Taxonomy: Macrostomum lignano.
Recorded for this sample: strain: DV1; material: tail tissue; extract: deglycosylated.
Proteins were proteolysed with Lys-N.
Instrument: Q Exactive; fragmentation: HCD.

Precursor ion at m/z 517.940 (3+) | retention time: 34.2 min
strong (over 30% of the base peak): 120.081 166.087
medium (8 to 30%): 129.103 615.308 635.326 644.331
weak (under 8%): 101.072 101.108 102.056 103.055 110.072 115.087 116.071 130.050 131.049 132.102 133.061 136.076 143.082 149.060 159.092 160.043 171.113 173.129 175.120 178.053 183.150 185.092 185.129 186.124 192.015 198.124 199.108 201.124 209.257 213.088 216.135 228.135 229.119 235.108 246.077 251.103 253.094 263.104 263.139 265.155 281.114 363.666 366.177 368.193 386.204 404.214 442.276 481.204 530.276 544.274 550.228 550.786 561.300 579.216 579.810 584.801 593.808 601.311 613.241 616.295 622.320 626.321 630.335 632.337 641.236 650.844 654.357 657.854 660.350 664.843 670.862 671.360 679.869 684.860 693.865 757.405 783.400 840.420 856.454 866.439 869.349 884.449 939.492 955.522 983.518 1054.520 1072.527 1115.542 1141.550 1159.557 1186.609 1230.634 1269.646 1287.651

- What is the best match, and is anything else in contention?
  KSSTPDSVREVTVF, 0.99

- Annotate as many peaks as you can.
  166.087 [y1]; 265.155 [y2]; 216.135 [b2]; 404.214 [b4]; 616.295 [b6]; 544.274 [b10(2+)]; 1186.609 [b11]; 593.808 [b11(2+)]; 1287.651 [b12]; 644.331 [b12(2+)]; 693.865 [b13(2+)]; 198.124 [b2-18]; 199.108 [b2-17]; 143.082 [b3-18(2+)]; 386.204 [b4-18]; 584.801 [b11-18(2+)]; 1269.646 [b12-18]; 635.326 [b12-18(2+)]; 684.860 [b13-18(2+)]; 101.108 [a1]; 173.129 [internal-VT-28]; 185.092 [internal-PD-28]; 201.124 [internal-VT]; 213.088 [internal-PD]; 229.119 [internal-EV]; 102.056 [immonium E]; 120.081 [immonium F]

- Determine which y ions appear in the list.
  y1 and y2.

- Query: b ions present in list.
  b2, b4, b6, b10, b11, b12 and b13.